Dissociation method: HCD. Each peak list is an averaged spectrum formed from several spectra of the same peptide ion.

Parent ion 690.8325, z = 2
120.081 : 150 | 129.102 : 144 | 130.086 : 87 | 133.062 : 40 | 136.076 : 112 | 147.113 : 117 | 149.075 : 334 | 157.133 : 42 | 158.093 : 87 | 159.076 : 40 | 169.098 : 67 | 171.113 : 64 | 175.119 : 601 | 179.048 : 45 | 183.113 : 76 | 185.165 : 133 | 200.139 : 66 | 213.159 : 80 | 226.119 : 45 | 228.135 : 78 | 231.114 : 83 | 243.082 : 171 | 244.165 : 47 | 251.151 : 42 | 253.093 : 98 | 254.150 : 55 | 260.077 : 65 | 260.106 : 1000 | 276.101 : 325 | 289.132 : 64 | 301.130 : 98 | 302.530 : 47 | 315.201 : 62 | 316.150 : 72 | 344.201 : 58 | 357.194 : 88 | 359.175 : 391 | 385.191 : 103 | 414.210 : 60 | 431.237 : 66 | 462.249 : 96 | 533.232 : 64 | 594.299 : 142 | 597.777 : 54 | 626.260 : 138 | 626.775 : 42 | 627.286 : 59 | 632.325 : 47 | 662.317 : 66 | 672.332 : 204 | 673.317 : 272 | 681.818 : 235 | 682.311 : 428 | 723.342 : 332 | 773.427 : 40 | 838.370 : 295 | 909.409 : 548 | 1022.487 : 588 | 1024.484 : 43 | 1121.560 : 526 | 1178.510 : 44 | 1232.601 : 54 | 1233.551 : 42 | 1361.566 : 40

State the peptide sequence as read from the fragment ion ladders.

The precursor at m/z 690.8325 with charge 2+ has a neutral mass of 1379.650 Da.

Reading the y ions from the C-terminus, with water plus a proton (19.018) as the start:
y1 175.119: +156.101 = R
y3 431.237: +256.118 = perhaps Q + Q
y4 594.299: +163.062 = Y
y5 723.342: +129.043 = E
y6 838.370: +115.028 = D
y7 909.409: +71.039 = A
y8 1022.487: +113.078 = L/I
y9 1121.560: +99.073 = V
Remaining mass between the last y ion and MH+: 259.10 = a gap that may be C + R, or M + Q (this step gives no order)

b fragments, read from the N-terminus, starting with one proton (1.007):
b2 260.106: +259.099 = a gap that may be C + R, or M + Q (this step gives no order)
b3 359.175: +99.069 = V

Reading, N- to C-terminus: [gap 259.099]VLADEY[gap 256.118]R (unresolved stretches are given as masses). L is written for L/I.

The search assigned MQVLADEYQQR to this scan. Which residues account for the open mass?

MQ weighs 259.099, for the gap of 259.099.
QQ weighs 256.117, for the gap of 256.118.
Its calculated mass is 1379.650 Da, and the precursor gives 1379.650.

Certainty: 99%
Explained peaks:
136.076 imm Y
158.093 y1-17
175.119 y1
185.165 int VL-28
200.139 int QV-28
213.159 int VL
228.135 int QV
243.082 b2-17
260.106 b2
359.175 b3
414.210 y3-17
431.237 y3
594.299 y4
723.342 y5
838.370 y6
909.409 y7
1022.487 y8
1121.560 y9
1232.601 y10-17